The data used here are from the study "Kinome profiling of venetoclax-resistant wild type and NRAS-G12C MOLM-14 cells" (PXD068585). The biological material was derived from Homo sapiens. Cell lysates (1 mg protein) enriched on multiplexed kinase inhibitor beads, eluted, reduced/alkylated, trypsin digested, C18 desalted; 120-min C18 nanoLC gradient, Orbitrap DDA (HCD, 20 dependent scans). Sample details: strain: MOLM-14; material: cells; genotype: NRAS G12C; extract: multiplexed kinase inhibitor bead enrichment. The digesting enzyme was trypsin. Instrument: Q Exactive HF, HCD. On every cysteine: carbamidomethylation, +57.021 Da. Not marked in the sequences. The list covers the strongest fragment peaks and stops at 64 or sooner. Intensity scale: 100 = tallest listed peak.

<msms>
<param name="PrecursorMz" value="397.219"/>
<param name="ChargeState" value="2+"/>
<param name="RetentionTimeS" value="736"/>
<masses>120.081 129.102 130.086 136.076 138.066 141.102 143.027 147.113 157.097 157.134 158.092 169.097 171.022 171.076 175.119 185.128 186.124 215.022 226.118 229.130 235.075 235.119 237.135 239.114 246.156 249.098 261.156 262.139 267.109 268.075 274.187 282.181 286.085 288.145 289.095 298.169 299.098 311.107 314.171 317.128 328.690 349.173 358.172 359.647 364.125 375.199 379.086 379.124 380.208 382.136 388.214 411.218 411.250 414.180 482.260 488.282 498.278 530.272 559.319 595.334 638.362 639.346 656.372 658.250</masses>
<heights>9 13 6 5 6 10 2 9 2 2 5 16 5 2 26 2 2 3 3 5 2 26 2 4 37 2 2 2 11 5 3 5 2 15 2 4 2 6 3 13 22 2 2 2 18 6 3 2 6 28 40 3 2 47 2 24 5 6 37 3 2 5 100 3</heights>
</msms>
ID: HPALEAR
Match probability: 99%
Could also be: none in contention
Chemical formula: C34H56N12O10
Calculated mass: 792.4242 Da
Cleavages seen: 6 of 6
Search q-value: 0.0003
Protein match: EKC/KEOPS complex subunit TP53RK (TP53RK, Q96S44)
Protein positions: 69-75
Labelled peaks:
y6+: 656.372
precursor-H2O++: 388.214
y5+: 559.319
y2+: 246.156
y1+: 175.119
b2+: 235.119
y4+: 488.282
y6++: 328.690
internal PA: 169.097
b3-H2O+: 288.145
internal PA-CO: 141.102
b5-H2O+: 530.272
y3+: 375.199
y1-NH3+: 158.092
y6-NH3+: 639.346
y2-NH3+: 229.130
internal PAL: 282.181
internal ALE: 314.171
internal PALEA: 482.260
internal AL: 185.128
y3-NH3+: 358.172
y6-H2O+: 638.362
internal AL-CO: 157.134